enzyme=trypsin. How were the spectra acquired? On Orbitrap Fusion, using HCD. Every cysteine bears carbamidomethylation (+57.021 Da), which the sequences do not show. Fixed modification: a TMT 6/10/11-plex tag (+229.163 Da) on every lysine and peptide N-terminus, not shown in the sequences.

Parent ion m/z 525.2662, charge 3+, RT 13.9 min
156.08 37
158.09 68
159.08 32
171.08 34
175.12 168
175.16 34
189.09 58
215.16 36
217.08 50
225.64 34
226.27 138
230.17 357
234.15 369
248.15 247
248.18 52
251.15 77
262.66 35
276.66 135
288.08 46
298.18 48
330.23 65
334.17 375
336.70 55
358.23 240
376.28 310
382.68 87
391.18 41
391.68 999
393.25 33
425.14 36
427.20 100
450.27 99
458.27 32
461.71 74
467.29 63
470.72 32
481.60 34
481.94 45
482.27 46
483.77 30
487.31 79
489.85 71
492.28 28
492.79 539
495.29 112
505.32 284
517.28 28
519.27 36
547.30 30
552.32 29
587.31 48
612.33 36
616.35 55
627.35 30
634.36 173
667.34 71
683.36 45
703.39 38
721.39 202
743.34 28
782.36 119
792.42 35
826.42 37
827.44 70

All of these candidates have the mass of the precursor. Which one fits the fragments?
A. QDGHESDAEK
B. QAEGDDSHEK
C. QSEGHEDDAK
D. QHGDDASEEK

Option D: QHGDDASEEK. In terms of matched b and y ions, the counts are 5 for A, 3 for B, 2 for C and 16 for D.

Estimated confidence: firm
Explained peaks: [(159.08, "AS internal"), (189.09, "SE-CO internal"), (217.08, "SE internal"), (230.17, "whole tag"), (248.15, "b2(2+)"), (276.66, "b3(2+)"), (288.08, "GDD internal"), (330.23, "a1"), (334.17, "b4(2+)"), (358.23, "b1"), (376.28, "y1"), (382.68, "b5-H2O(2+)"), (391.68, "b5(2+)"), (425.14, "HGDD internal"), (427.20, "b6(2+)"), (461.71, "b7-H2O(2+)"), (467.29, "a2"), (470.72, "b7(2+)"), (487.31, "y2-H2O"), (495.29, "b2"), (505.32, "y2"), (552.32, "b3"), (616.35, "y3-H2O"), (634.36, "y3"), (667.34, "b4"), (703.39, "y4-H2O"), (721.39, "y4"), (782.36, "b5"), (792.42, "y5")]